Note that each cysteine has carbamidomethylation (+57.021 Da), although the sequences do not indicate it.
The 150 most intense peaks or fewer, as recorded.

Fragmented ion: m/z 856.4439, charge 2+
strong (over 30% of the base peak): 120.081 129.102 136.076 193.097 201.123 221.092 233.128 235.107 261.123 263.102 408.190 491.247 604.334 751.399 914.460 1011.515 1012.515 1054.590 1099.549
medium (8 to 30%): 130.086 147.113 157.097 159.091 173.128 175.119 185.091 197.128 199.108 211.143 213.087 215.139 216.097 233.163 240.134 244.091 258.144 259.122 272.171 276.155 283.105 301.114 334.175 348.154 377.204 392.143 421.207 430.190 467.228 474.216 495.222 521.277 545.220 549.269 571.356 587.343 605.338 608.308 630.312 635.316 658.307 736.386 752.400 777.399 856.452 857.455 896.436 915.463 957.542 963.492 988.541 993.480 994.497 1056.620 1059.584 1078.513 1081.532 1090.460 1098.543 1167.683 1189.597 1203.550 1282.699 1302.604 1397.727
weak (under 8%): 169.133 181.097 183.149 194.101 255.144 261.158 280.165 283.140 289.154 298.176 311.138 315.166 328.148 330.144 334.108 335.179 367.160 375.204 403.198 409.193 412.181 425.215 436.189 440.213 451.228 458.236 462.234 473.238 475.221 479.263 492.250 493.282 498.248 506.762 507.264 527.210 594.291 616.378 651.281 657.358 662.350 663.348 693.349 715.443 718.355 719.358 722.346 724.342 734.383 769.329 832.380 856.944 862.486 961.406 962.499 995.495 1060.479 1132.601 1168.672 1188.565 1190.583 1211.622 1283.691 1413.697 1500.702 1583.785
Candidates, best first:
1. KGEN(+0.98)DIPGLTDVSIPR: 90%
Modified residues: deamidation on N4
Precursor mass error: -3.3 ppm
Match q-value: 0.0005
From protein: 40S ribosomal protein S6 (G4LXT2)
Location: 116-131
Protein's organism: Schistosoma mansoni
Precursor neutral mass: 1710.873 Da
Stretches of unproven order: G2-E3, G8-D11, V12-I14
Ion assignments: y10 at 1054.590, y5 at 571.356, y1 at 175.119, b5 at 545.220, b4 at 430.190, y2 at 272.171, p²⁺ at 856.452, a6 at 630.312, y11 at 1167.683, y12 at 1282.699, b6 at 658.307, y9 at 957.542, y13 at 1397.727, y12+i at 1283.691, y2-NH3 at 255.144, b3 at 315.166, y15 at 1583.785, b5-H2O at 527.210, b4-H2O at 412.181

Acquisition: The sample comes from Schistosoma mansoni. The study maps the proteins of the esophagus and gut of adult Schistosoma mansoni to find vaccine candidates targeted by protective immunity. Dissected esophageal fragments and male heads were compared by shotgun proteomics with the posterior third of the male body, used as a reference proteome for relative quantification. Conditions of this sample: material: male head; time: adult, 45 days after mouse infection; sex: male. The digestion used trypsin.